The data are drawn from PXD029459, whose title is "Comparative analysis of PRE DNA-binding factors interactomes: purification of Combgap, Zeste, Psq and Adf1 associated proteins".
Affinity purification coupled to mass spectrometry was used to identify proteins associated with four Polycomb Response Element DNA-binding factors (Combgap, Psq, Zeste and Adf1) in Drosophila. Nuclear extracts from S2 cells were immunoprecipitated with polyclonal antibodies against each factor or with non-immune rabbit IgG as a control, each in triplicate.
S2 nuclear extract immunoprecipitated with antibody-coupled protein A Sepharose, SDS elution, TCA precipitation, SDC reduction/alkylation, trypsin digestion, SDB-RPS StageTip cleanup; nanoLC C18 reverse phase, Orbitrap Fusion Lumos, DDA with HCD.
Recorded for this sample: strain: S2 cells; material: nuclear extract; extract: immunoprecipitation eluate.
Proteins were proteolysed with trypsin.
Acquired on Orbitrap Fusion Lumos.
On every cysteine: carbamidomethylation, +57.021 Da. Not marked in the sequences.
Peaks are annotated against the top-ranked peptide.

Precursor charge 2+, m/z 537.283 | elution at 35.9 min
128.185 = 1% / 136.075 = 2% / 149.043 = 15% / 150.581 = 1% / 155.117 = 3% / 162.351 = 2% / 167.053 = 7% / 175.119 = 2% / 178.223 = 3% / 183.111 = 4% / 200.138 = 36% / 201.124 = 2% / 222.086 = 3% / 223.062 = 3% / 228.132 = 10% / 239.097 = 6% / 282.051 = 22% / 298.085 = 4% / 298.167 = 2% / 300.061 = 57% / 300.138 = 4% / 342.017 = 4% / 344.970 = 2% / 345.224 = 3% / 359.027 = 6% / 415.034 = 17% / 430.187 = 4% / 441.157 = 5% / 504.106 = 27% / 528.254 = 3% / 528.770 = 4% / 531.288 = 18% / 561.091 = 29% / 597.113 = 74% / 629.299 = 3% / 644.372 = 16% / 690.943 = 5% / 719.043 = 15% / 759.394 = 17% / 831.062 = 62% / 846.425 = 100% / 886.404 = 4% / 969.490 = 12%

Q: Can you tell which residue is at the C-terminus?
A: It is arginine (R).

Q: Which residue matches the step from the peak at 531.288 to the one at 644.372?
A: Difference 113.084, in line with leucine or isoleucine (L/I) (residue mass 113.084).

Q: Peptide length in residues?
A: 10 residues.

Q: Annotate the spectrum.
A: y1 (175.12); y3 (345.22); y5 (531.29); y6 (644.37); y7 (759.39); y8 (846.43); b2 (228.13); b4 (430.19); a2 (200.14); parent-NH3(2+) (528.77)

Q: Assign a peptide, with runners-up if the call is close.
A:
1) NLSDIGEGIR, 0.99

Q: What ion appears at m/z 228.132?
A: The signal at m/z 228.132 corresponds to b2, namely the first 2 residues (NL), charge 1+.